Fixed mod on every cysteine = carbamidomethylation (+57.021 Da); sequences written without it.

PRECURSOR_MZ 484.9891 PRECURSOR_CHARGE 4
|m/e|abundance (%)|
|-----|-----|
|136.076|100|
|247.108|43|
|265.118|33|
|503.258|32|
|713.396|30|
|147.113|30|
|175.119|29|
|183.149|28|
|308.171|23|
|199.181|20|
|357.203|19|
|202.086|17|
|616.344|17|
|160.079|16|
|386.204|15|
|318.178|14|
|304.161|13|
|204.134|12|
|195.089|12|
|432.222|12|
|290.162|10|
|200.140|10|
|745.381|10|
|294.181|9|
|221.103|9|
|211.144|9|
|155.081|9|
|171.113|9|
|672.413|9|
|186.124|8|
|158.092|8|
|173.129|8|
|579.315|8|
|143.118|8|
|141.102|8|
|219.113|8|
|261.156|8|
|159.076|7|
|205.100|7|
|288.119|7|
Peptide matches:
- EYMTGPTHGIHPLANGGGK, 99%
Modifications: none; Calculated mass: 1935.9261 Da; Precursor mass error: +0.6 ppm; Cleavages seen: 9 of 18; Measured neutral mass: 1935.927 Da; Residues whose order the peaks leave open: E1-T7, H8-H11
Interpreted peaks: 136.076 is imm. Y; 143.118 is internal GI-CO; 147.113 is y1; 155.081 is internal GP; 159.076 is internal TG; 171.113 is internal GI; 183.149 is internal PL-CO; 186.124 is y2-H2O; 195.089 is internal HG; 204.134 is y2; 211.144 is internal PL; 261.156 is y3; 265.118 is a2; 308.171 is internal HGI; 318.178 is y4; 357.203 is y8²⁺; 432.222 is y5; 503.258 is y6; 579.315 is y12²⁺; 616.344 is y7; 713.396 is y8

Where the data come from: Protease used: trypsin. Frag. method: HCD.